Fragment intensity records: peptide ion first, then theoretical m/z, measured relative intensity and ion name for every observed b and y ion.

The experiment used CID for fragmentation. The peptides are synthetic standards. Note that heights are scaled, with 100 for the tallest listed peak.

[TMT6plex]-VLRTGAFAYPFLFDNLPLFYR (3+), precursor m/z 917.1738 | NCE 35
329.239	3	b1
338.182	3	y2
414.269	3	b6++
442.323	1	b2
485.251	6	y3
487.803	6	b7++
523.321	26	b8++
592.809	2	y9++
598.424	4	b3
604.853	78	b9++
653.379	34	b10++
695.388	73	y5
699.471	2	b4
722.885	2	y11++
726.914	98	b11++
756.493	2	b5
771.411	26	y12++
783.456	100	b12++
808.472	11	y6
827.530	8	b6
852.943	6	y13++
856.990	35	b13++
888.461	4	y14++
922.515	42	y7
971.525	26	b15++
974.598	4	b7
1028.067	68	b16++
1037.542	36	y8
1045.636	20	b8
1076.549	3	y18++
1133.135	7	b18++
1184.610	61	y9
1206.670	5	b19++
1208.699	66	b9
1211.141	13	y20++
1288.201	8	b20++
1297.694	41	y10
1444.762	12	y11
1452.820	7	b11
1541.815	35	y12
1565.904	5	b12
1704.878	2	y13
1712.973	1	b13

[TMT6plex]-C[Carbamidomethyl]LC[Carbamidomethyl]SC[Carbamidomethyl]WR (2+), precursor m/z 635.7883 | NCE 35
361.198	12	y2
384.649	1	y5++
390.201	58	b1
503.285	53	b2
521.229	12	y3
608.261	31	y4
663.316	45	b3
750.348	40	b4
768.292	47	y5
881.376	64	y6
910.378	100	b5
1096.458	26	b6

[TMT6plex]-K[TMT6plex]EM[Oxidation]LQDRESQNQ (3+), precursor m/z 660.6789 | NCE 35
358.739	50	b2++
610.341	100	b6++
761.354	75	y6
860.459	50	b10++
917.480	75	b11++

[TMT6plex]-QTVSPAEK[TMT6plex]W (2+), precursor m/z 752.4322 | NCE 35
358.229	49	b1
430.247	2	y5++
459.276	45	b2
473.763	1	y6++
558.345	58	b3
562.355	63	y2
645.377	74	b4
650.387	61	b8++
691.398	14	y3
742.430	5	b5
762.435	7	y4
813.467	10	b6
859.488	92	y5
942.509	43	b7
946.520	100	y6
1045.588	33	y7
1146.636	54	y8

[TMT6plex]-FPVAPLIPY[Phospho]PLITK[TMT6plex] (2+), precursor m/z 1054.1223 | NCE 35
376.276	16	y1
377.239	25	b1
474.291	8	b2
477.323	12	y2
570.817	5	y7++
573.360	27	b3
590.407	4	y3
627.359	3	y8++
644.397	46	b4
683.901	4	y9++
703.492	4	y4
732.427	3	y10++
741.450	4	b5
767.946	2	y11++
800.544	22	y5
817.480	3	y12++
854.534	32	b6
866.007	11	y13++
967.618	97	b7
1043.574	6	y6
1064.671	3	b8
1140.627	100	y7
1253.711	25	y8
1307.700	11	b9
1366.795	13	y9
1463.848	45	y10
1517.837	4	b11
1534.885	9	y11
1630.921	7	b12
1633.953	7	y12
1731.006	15	y13
1731.969	13	b13